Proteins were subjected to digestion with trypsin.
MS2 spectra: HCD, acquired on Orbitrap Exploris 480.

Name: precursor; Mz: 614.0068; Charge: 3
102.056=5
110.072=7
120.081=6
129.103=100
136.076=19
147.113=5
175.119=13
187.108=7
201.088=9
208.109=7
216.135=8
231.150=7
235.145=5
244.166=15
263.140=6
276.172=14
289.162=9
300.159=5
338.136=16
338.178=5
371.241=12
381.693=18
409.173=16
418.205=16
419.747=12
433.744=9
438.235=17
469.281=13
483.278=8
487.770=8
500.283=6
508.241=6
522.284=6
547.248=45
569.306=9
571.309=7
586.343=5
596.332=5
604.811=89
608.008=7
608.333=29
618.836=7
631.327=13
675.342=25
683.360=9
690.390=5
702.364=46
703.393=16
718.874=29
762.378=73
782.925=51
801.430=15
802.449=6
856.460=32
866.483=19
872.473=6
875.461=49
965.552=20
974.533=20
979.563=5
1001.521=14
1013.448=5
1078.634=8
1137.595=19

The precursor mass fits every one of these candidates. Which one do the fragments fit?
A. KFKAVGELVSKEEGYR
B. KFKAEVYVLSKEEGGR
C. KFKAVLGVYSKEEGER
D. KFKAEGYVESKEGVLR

B

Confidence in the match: confident
Peaks accounted for: immonium E at 102.06, immonium F at 120.08, immonium Y at 136.08, y1 at 175.12, internal AE at 201.09, internal SK at 216.14, internal VY-CO at 235.15, internal VY at 263.14, b2 at 276.17, y3 at 289.16, internal AEV at 300.16, y6++ at 338.18, y7++ at 381.69, y4 at 418.21, b7++ at 433.74, y8++ at 438.24, b8++ at 483.28, y9++ at 487.77, y14+++ at 522.28, y5 at 547.25, y10++ at 569.31, y15+++ at 571.31, b5-H2O at 586.34, prec-H2O+++ at 608.01, prec-NH3+++ at 608.33, y11++ at 618.84, y6 at 675.34, y12++ at 683.36, b12-NH3++ at 703.39, y13++ at 718.87, y7 at 762.38, y14++ at 782.93, y15++ at 856.46, b7 at 866.48, y8 at 875.46, b8 at 965.55, y9 at 974.53, b9 at 1078.63, y10 at 1137.60